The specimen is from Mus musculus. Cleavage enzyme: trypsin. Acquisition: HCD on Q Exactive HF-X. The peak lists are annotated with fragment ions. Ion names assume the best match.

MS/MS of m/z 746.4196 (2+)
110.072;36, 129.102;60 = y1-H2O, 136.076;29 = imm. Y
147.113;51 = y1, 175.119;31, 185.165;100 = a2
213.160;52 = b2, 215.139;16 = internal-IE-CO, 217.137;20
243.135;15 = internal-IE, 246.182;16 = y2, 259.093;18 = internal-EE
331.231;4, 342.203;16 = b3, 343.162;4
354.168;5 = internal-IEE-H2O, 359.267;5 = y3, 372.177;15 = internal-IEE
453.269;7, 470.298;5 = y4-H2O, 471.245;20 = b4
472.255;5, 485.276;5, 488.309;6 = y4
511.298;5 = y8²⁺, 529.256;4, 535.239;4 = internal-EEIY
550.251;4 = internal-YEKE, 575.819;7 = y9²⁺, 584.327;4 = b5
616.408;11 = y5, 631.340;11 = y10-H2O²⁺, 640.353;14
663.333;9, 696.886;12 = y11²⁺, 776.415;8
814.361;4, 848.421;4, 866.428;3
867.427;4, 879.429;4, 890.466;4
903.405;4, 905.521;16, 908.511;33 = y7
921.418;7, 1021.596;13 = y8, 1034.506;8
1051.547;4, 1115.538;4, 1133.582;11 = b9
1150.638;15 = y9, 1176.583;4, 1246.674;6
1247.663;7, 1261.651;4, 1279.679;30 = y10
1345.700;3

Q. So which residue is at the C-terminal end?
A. K = lysine.

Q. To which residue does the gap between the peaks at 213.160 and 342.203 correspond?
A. Taking the difference yields 129.043, in agreement with glutamate (E), residue mass 129.043.

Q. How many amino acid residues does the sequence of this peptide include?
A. The peptide is 12 residues long.

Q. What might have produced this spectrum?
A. VIEEIYEKEIVK
Conf.: firm, 99%
Could also be: -

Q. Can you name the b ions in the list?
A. b2, b3, b4, b5 and b9.

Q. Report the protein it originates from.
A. RNA helicase aquarius (Aqr, Q8CFQ3), residues 45 to 56.

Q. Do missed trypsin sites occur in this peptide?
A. Yes, 1: after K8.